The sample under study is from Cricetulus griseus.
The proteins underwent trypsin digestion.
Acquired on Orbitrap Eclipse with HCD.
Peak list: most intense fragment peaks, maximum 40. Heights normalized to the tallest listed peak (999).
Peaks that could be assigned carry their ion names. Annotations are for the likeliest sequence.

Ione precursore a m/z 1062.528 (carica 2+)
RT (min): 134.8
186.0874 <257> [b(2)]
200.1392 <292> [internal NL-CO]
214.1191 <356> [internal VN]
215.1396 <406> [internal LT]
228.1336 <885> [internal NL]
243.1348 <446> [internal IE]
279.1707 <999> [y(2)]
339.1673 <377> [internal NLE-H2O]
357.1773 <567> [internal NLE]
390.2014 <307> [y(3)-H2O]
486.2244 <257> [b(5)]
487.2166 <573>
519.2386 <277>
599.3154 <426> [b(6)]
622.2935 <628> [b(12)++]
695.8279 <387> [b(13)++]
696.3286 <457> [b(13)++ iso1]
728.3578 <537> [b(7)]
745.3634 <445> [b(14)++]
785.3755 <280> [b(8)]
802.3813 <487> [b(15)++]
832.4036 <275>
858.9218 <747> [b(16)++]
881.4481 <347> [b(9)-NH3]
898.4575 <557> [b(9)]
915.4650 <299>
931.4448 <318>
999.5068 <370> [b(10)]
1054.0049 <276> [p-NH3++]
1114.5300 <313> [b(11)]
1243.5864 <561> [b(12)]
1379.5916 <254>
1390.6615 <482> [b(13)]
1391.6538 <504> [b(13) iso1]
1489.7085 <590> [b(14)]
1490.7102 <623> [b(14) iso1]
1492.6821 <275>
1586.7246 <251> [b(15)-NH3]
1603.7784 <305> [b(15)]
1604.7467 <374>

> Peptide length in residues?
Number of residues: 19.

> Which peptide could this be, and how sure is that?
  ANDGKIEGLTDEFVNLEFL (99%)

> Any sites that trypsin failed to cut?
Missed after K5; count 1.